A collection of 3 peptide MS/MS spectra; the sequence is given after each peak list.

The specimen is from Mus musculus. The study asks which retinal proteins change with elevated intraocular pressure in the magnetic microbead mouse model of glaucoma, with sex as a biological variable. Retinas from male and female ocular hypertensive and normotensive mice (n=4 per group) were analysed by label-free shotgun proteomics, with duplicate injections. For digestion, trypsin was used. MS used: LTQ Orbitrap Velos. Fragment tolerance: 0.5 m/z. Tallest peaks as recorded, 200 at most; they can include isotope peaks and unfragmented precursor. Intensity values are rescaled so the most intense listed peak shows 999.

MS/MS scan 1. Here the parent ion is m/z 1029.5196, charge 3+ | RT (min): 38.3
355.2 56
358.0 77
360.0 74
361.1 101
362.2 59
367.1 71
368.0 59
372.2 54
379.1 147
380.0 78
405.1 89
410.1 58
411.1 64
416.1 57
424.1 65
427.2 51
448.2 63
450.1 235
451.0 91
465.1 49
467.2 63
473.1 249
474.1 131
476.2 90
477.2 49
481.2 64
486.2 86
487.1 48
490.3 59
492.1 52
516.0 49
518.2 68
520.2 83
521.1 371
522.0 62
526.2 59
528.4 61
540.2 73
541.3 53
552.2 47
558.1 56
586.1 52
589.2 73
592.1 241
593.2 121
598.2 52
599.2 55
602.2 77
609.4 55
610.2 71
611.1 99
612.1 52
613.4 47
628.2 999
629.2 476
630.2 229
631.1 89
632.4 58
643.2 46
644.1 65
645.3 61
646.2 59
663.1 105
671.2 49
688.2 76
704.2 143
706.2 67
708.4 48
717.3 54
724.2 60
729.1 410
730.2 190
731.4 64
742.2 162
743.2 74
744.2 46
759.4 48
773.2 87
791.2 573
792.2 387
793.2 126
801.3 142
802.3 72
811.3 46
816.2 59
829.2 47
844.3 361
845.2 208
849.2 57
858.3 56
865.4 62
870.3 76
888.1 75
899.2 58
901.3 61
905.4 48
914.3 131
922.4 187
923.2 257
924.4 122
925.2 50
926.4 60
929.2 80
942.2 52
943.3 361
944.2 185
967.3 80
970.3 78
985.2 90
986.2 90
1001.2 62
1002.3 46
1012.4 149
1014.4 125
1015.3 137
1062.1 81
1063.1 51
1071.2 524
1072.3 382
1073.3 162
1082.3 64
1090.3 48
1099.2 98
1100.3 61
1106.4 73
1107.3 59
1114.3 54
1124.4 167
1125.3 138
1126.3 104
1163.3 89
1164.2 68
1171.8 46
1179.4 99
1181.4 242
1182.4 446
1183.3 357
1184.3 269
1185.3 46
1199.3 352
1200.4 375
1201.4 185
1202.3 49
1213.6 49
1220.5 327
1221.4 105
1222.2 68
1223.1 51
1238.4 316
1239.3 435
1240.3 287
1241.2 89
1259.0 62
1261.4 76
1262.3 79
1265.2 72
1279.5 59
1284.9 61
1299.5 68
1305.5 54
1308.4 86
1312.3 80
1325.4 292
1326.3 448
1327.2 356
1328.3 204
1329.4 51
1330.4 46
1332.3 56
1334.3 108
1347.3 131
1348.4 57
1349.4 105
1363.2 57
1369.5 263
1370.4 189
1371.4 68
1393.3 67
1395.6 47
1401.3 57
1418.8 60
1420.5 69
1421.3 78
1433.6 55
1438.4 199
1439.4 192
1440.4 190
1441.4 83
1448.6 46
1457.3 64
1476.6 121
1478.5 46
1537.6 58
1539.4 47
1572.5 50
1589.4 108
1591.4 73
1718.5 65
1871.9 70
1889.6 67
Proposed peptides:
1) ALLGYADNQC[Carbamidomethyl]KLELQGIQGAVDHAAAFGR (confidence 0.99)
Modifications: carbamidomethylation on C10
Error: -1.1 ppm
Bond coverage: 19 of 28
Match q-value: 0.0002
Protein's organism: Mus musculus
Order taken from the database: A1-Y5, N8-C10, K11-L12, F27-R29
Identified fragments: 361.1 (y3-H2O), 379.1 (y3), 450.1 (y4), 451.0 (y4 M+1), 518.2 (b5), 521.1 (y5), 522.0 (y5 M+1), 589.2 (b6), 592.1 (y6), 593.2 (y6 M+1), 704.2 (b7), 729.1 (y7), 730.2 (y7 M+1), 801.3 (b8-NH3), 802.3 (b8-NH3 M+1), 844.3 (y8), 845.2 (y8 M+1), 929.2 (b9-NH3), 943.3 (y9), 1014.4 (y10), 1071.2 (y11), 1072.3 (y11 M+1), 1106.4 (b10), 1107.3 (b10 M+1), 1179.4 (b22²⁺), 1181.4 (y12-H2O), 1182.4 (y12-NH3), 1183.3 (y12-NH3 M+1), 1199.3 (y12), 1312.3 (y13), 1347.3 (b12), 1348.4 (b12 M+1), 1369.5 (y14), 1370.4 (y14 M+1), 1476.6 (b13), 1589.4 (b14)

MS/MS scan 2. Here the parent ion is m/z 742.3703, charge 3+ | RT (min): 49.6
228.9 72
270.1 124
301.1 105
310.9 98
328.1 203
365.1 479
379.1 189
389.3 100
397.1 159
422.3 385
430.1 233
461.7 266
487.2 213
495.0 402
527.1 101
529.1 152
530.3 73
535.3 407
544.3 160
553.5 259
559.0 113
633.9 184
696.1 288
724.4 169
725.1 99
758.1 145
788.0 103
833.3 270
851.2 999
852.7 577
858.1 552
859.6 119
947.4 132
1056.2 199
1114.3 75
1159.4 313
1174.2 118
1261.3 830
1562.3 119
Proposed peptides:
1) [Acetyl]-GEVTAEEVEKFLDSNIGFAK (confidence 0.90)
Modifications: acetylation on the N-terminus
Error: -0.4 ppm
Bond coverage: 9 of 19
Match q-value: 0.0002
Protein's organism: Mus musculus
Order taken from the database: G1-E2, T4-E7, V8-K10, D13-N15, F18-K20
Identified fragments: 228.9 (b2), 328.1 (b3), 365.1 (y3), 422.3 (y4), 535.3 (y5), 758.1 (b7), 833.3 (y8-H2O), 851.2 (y8), 947.4 (y9-NH3), 1114.3 (b10), 1261.3 (b11)

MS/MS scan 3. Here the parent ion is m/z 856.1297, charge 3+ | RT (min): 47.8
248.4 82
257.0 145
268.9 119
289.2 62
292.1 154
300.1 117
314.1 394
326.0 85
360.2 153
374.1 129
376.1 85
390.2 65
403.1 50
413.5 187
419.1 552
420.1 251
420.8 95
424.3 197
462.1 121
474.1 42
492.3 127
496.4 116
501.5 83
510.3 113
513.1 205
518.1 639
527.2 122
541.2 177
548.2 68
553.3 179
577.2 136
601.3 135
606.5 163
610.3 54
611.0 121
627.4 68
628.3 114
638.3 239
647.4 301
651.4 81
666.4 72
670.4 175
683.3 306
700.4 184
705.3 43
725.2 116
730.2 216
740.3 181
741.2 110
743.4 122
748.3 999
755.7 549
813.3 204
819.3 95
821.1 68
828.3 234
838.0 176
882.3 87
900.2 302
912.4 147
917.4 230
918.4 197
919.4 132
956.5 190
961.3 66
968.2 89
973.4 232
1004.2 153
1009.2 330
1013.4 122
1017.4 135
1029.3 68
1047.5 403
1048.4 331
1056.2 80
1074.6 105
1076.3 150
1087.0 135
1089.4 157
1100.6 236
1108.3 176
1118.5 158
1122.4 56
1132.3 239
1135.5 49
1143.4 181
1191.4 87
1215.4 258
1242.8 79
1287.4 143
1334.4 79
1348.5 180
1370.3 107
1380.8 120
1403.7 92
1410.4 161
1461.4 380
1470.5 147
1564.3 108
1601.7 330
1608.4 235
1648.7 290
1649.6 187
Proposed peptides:
1) VKLTVSGFLGELTSSEVATEVPFR (confidence 0.90)
Modifications: none
Error: -0.7 ppm
Bond coverage: 9 of 23
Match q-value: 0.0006
Protein's organism: Mus musculus
Order taken from the database: V1-V5, G7-S15, P22-R24
Identified fragments: 419.1 (y3), 424.3 (b4-H2O), 518.1 (y4), 541.2 (b5), 610.3 (b6-H2O), 628.3 (b6), 647.4 (y5), 748.3 (y6), 819.3 (y7), 1013.4 (y19²⁺), 1029.3 (y9-H2O), 1047.5 (y9), 1048.4 (y9 M+1), 1074.6 (b21²⁺), 1648.7 (b16), 1649.6 (b16 M+1)